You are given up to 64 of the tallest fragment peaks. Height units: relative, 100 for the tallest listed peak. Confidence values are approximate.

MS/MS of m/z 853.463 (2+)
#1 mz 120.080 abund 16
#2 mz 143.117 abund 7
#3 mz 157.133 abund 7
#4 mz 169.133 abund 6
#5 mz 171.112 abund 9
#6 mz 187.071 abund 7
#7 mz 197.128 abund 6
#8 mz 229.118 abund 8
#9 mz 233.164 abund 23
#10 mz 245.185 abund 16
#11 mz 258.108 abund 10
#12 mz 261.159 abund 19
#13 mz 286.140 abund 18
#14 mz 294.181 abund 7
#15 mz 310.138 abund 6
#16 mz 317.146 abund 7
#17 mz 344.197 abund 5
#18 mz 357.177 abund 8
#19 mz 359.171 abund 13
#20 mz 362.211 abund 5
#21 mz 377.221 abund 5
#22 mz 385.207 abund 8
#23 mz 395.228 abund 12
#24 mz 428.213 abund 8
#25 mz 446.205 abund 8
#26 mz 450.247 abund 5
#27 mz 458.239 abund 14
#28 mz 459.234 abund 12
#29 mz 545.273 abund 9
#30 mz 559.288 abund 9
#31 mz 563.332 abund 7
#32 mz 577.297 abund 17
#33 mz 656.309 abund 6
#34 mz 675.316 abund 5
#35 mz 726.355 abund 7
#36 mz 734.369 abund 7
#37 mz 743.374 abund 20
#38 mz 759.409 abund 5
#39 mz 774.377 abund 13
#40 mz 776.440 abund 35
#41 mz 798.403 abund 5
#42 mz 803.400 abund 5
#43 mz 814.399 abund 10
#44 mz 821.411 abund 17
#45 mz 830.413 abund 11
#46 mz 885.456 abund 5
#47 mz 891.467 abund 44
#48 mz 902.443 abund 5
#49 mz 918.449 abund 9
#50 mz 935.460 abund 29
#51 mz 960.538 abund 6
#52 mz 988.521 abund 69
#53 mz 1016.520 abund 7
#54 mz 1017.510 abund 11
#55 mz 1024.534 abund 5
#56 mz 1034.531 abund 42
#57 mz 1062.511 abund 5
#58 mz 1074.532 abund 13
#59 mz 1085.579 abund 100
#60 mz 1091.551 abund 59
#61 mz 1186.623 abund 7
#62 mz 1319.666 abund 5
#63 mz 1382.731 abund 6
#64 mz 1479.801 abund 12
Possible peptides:
#1 FITQSPFNVGIDAAIL | very high, 99%
PTMs: none; Theoretical neutral mass: 1704.9087 Da; Cleavages seen: 9 of 15; Source protein: Glycine--tRNA ligase (glyQS, P67034); Location: 53-68; Protein's organism: Staphylococcus aureus
Fragment matches: imm. F = 120.080, a2 = 233.164, y2 = 245.185, internal-DAA = 258.108, b2 = 261.159, internal-GID = 286.140, internal-TQS = 317.146, b3-18 = 344.197, internal-GIDA = 357.177, internal-PFN = 359.171, b3 = 362.211, internal-VGID = 385.207, internal-SPFN = 446.205, internal-PFNV = 458.239, b5-18 = 559.288, b5 = 577.297, b7-18 = 803.400, b7 = 821.411, b8 = 935.460, b9-18 = 1016.520, b9-17 = 1017.510, b9 = 1034.531, b10-17 = 1074.532, b10 = 1091.551, b11-18 = 1186.623, b12 = 1319.666

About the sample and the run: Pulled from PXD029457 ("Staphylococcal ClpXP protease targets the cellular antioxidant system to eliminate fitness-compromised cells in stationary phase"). Material from Staphylococcus aureus was analysed. Proteins were cut into peptides with trypsin. Mass spectrometer: Orbitrap Fusion Lumos.